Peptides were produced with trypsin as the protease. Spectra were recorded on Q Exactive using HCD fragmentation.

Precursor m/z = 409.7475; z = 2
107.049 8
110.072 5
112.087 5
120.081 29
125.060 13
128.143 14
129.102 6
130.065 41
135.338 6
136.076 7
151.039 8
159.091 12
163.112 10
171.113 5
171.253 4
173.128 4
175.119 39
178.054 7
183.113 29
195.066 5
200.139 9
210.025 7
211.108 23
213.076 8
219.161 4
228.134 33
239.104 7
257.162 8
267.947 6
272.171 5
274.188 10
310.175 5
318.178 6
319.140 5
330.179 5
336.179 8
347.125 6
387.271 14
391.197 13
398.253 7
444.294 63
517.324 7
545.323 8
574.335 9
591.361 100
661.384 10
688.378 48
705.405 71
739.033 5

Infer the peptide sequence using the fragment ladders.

Converting the precursor at m/z 409.7475 (2+) to neutral mass gives 817.480 Da.

y series read C-terminus first; origin at water plus a proton (19.018):
y1 175.119: +156.101 = R
y2 274.188: +99.069 = V
y3 387.271: +113.083 = L/I
y4 444.294: +57.023 = G
y5 591.361: +147.067 = F
y6 705.405: +114.044 = N
Step from the final y ion to the whole peptide (MH+): 113.08 = L/I

The spectrum matches LNFGLVR, whose calculated mass is 817.481 Da. The mass differences alone cannot distinguish L from I.

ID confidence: 0.99
Explained peaks: 112.087 (R-NH3 immonium); 120.081 (F immonium); 171.113 (int GL); 175.119 (y1); 200.139 (a2); 211.108 (b2-NH3); 228.134 (b2); 257.162 (y2-NH3); 274.188 (y2); 319.140 (int NFG); 387.271 (y3); 444.294 (y4); 574.335 (y5-NH3); 591.361 (y5); 688.378 (y6-NH3); 705.405 (y6)